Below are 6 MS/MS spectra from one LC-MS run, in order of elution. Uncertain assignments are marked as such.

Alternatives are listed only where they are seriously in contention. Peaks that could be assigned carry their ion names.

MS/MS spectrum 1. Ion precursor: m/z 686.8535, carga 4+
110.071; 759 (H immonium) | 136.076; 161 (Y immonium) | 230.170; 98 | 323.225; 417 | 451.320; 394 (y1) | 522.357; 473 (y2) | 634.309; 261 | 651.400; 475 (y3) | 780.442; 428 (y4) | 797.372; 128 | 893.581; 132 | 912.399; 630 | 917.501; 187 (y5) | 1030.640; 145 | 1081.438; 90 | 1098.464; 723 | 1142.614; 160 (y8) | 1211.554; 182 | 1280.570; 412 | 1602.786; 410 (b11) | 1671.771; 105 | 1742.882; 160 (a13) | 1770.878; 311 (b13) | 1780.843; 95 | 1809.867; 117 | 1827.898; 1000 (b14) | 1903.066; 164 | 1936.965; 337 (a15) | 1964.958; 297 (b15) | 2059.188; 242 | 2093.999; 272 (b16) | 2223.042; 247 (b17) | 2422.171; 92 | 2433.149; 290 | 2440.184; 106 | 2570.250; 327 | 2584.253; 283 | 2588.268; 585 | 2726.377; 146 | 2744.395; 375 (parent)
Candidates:
#1 [+304.2071]-RFSGWYDADLSPAGHEEAK[+304.2071] - fairly high, 90%
Molecular formula: C111[13C]14H184N28[15N]4O37 | Monoisotopic mass: 2743.3851 Da | Share of listed intensity explained: 53% | Peptide ends: one end was not made by the enzyme | Stretches of unproven order: R1-S11, P12-A13

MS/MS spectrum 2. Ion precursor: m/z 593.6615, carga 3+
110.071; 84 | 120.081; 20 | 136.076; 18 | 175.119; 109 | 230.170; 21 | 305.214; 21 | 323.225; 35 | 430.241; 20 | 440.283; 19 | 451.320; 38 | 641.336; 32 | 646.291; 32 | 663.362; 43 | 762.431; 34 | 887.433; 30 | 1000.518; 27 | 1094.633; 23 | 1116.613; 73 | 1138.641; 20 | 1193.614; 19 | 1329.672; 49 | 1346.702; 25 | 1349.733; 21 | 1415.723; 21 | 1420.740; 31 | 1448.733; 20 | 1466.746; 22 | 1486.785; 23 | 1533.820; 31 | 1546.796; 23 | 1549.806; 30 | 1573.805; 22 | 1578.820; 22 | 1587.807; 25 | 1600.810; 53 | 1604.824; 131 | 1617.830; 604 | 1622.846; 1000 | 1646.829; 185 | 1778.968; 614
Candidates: no reliable match

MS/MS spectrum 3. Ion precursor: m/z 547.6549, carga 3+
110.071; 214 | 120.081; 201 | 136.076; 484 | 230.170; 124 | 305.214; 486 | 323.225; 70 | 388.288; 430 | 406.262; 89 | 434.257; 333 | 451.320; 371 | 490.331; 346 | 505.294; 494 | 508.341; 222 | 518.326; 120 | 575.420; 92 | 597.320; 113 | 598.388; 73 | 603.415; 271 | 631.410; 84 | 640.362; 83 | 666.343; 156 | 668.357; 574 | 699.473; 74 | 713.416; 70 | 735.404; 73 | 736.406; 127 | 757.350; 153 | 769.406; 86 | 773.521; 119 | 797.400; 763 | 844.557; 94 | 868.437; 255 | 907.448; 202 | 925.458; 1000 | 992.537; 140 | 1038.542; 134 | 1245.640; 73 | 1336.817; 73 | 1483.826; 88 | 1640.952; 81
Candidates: no confident match

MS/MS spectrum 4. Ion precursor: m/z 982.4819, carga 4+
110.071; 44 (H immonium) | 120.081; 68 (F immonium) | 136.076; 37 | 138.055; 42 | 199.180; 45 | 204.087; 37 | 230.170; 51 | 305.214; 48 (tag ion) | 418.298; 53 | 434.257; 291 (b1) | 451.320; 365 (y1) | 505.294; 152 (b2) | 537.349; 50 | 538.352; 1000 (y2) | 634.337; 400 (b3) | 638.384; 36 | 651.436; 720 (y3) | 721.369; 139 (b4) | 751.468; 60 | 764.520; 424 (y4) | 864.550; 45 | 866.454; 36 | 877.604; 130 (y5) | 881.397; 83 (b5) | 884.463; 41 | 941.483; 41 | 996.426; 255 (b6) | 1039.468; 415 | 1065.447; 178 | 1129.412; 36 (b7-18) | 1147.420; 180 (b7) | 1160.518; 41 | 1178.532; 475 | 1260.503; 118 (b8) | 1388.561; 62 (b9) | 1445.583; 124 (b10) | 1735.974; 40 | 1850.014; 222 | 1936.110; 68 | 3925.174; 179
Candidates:
#1 [+304.2071]-EAESC[+57.0215]DC[+47.9847]LQGFQLTHSLGGGTGSGM[+15.9949]GTLLISK[+304.2071] - low, 40%

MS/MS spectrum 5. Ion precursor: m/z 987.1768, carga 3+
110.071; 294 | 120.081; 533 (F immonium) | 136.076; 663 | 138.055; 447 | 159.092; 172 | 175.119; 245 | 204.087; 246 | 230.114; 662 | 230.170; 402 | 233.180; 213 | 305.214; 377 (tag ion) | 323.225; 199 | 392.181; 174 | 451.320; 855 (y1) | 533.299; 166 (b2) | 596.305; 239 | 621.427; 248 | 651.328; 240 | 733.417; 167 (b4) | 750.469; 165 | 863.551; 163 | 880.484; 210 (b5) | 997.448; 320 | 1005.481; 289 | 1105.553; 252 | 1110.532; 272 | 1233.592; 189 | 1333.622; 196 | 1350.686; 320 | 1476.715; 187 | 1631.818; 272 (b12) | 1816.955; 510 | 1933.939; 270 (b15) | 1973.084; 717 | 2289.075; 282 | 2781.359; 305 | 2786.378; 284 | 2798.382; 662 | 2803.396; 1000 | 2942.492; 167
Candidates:
#1 [+304.2071]-NNLSFIETSALDSTNVEEAFK[+304.2071], carrying a sodium ion in place of a proton (+21.982 Da) at an undetermined site - low, 40%

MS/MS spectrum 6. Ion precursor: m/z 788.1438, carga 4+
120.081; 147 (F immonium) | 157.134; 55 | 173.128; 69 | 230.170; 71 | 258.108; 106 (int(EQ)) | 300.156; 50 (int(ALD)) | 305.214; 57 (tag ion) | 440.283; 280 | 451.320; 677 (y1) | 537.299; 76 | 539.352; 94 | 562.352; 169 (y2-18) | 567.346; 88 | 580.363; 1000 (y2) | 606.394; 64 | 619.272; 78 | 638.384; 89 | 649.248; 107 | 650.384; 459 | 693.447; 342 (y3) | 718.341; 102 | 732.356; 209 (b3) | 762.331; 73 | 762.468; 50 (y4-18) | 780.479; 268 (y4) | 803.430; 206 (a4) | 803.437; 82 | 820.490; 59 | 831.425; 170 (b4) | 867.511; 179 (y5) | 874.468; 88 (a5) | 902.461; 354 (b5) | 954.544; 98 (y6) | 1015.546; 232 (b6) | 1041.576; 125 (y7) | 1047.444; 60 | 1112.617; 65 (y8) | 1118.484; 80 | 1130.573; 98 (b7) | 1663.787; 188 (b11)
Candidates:
#1 [+304.2071]-LC[+47.9847]YVALDFEQEMATAASSSSLEK[+304.2071] - fairly high, 85%
Molecular formula: C123[13C]14H219N27[15N]4O48S2 | Monoisotopic mass: 3148.5441 Da | Share of listed intensity explained: 71% | Stretches of unproven order: L1-Y3, F8-E11, M12-A15

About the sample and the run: The sample was taken from Rattus norvegicus. The sample: material: hippocampus; time: young adult (8 weeks old at start); tmt mix: ethanol gavage and water gavage rats; fraction: 23. The digesting enzyme was trypsin. The instrument was Q Exactive HF.